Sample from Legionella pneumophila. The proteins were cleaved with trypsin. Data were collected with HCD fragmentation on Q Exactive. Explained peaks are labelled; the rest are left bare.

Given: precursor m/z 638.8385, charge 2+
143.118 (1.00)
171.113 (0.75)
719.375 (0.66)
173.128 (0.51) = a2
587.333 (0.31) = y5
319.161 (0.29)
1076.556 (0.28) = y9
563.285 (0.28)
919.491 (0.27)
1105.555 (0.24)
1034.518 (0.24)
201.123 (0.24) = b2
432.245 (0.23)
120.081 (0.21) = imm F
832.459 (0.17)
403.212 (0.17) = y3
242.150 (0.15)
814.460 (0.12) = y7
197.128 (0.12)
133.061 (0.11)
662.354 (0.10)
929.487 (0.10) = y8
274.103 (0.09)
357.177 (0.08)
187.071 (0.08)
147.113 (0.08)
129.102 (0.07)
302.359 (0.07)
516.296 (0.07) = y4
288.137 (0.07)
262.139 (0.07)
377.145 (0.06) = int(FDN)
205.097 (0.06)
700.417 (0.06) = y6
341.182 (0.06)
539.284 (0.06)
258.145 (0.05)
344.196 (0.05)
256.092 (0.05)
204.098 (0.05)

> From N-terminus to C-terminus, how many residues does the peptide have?
Its length is 11 residues.

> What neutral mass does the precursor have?
Neutral mass = 2 × (m/z − 1.00728) = 1275.662 Da.

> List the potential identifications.
TVFDNIALPMR (firm)
Likely also present: GLADSLGVMIGDK, 2+, precursor 638.33. Ions: 147.113 [y1] | 171.113 [b2] | 242.150 [b3] | 262.139 [y2] | 319.161 [y3] | 357.177 [b4] | 432.245 [y4] | 563.285 [y5] | 662.354 [y6] | 719.375 [y7] | 832.459 [y8] | 919.491 [y9] | 1034.518 [y10] | 1105.555 [y11]